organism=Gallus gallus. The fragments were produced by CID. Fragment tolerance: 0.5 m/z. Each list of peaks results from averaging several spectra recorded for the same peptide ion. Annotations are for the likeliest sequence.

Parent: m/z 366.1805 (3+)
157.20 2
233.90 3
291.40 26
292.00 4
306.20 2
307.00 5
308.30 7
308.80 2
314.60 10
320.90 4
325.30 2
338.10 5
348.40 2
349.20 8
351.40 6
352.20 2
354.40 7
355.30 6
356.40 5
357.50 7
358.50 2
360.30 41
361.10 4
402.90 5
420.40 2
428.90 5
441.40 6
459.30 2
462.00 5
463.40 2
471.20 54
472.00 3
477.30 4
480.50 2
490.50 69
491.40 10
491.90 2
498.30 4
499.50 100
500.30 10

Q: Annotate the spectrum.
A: 338.10 -> y2 | 291.40 -> y4(2+) | 471.20 -> y7(2+) | 314.60 -> y7(3+) | 499.50 -> y8(2+) | 360.30 -> precursor-H2O(3+)

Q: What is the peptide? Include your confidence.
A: VGTEEDKYR
Match confidence: 99%

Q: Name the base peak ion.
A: m/z 499.50 is due to y8(2+), that is, the last 8 residues (GTEEDKYR), charge 2+.